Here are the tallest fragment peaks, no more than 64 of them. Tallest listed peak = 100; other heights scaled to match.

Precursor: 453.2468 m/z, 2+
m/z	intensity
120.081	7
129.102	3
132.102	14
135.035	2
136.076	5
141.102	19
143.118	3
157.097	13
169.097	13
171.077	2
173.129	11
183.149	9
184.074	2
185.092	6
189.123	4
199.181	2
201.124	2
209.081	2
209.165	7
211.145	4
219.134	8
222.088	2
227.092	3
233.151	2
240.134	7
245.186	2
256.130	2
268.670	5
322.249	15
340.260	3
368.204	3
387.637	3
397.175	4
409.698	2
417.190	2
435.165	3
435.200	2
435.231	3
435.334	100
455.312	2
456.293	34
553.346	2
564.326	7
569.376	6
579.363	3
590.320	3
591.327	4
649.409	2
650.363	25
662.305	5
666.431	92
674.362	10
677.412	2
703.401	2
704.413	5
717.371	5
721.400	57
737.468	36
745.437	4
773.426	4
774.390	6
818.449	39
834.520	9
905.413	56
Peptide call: SPASRFAGL [0.99]
Calculated mass: 904.4767 Da; Precursor error: +2.6 ppm; Cleavages seen: 5 of 8; Organism: Homo sapiens
Peak annotations:
immonium F 120.081
y1 132.102
a2 157.097
b2 185.092
y2 189.123
b3 256.130
y6 650.363
b7 717.371
y7 721.400
b8 774.390
y8 818.449

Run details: The biological material was derived from Homo sapiens. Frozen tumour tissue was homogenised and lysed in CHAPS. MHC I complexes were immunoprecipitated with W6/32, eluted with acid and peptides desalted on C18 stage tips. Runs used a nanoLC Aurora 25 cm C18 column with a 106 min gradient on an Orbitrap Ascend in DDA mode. Conditions of this sample: material: primary tumor tissue (colon); clinical group: colorectal adenocarcinoma; extract: HLA class I peptides (W6/32 immunoprecipitation). No protease was used to prepare these peptides. Source instrument: Orbitrap Ascend.